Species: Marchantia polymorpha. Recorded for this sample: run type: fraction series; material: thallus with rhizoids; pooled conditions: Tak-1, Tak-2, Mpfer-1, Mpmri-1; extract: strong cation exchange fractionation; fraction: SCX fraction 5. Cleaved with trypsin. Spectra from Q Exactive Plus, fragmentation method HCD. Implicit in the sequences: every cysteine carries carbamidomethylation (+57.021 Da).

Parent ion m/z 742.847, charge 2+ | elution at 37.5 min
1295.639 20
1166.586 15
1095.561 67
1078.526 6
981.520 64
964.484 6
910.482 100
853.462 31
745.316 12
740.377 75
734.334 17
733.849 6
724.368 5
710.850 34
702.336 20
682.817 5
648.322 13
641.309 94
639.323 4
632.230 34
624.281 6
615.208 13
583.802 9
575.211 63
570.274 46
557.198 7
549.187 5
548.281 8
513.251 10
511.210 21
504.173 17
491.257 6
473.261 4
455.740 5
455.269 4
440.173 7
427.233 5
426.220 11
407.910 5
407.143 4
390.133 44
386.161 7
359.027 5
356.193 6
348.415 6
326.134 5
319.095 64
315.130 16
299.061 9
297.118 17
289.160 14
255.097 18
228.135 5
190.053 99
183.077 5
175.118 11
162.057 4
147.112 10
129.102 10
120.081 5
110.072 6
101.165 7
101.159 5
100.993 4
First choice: [Acetyl]-M[Oxidation]EANAGLVAGSHNR (confidence 0.99)
Modifications: acetylation on the N-terminus and oxidation on M1
Cleavages seen: 13 of 13
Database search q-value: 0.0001
Protein match: Cellulose synthase (AXG93_702s1210, A0A176W919)
Protein's organism: Marchantia polymorpha
Measured neutral mass: 1483.679 Da
Peak labels:
  910.482 y9
  190.053 b1
  641.309 y6
  740.377 y7
  1095.561 y11
  319.095 b2
  981.520 y10
  575.211 b5
  570.274 y5
  390.133 b3
  710.850 precursor-CH4SO++
  632.230 b6
  853.462 y8
  511.210 b5-CH4SO
  1295.639 y13
  255.097 b2-CH4SO
  734.334 precursor-NH3++
  297.118 internal EAN-H2O
  504.173 b4
  315.130 internal EAN
  1166.586 y12
  289.160 y2
  615.208 b6-NH3
  648.322 y13++
  745.316 b7
  175.118 y1
  426.220 y3
  513.251 y4
  583.802 y12++
  548.281 y11++
  440.173 b4-CH4SO
  557.198 b5-H2O
  1078.526 y11-NH3
  733.849 precursor-H2O++
  491.257 y10++
  624.281 y6-NH3
  356.193 internal NAGL
  964.484 y10-NH3
  110.072 Imm-H
  228.135 internal VAG
  326.134 b3-CH4SO
  427.233 y8++
  455.740 y9++
  162.057 a1
  639.323 y13-H2O++